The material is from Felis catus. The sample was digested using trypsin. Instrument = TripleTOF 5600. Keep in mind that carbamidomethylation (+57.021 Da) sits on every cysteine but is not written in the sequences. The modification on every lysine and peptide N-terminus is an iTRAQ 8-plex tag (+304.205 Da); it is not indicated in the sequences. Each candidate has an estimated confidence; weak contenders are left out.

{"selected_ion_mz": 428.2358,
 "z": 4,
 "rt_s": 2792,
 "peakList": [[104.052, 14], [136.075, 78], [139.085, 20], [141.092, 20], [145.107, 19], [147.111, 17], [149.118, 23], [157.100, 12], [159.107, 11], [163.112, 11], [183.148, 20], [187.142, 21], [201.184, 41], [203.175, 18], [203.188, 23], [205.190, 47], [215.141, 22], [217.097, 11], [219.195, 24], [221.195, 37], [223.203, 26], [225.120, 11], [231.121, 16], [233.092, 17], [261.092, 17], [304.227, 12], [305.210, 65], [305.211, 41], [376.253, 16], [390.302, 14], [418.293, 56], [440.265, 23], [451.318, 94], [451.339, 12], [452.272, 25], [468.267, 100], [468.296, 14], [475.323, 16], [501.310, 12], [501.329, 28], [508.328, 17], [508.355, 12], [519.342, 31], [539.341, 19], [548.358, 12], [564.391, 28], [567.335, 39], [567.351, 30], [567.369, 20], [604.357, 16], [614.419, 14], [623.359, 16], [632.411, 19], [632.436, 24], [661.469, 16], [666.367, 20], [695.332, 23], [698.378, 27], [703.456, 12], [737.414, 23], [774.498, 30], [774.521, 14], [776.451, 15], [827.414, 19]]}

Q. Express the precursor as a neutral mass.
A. (m/z − 1.00728) × 4 = 1708.914 Da.

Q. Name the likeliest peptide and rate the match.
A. {"YVMELFDGK": "99%"}

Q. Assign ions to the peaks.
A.
* 104.052 = imm(M)
* 136.075 = imm(Y)
* 305.210 = whole tag
* 451.318 = y_1
* 468.267 = b_1
* 508.328 = y_2
* 539.341 = a_2
* 567.351 = b_2
* 623.359 = y_3
* 698.378 = b_3
* 827.414 = b_4

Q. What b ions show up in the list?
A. b1, b2, b3 and b4.

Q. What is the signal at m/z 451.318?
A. That's y_1 at m/z 451.318, in other words the last residue (K), charge 1+.

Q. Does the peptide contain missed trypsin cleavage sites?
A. It has none.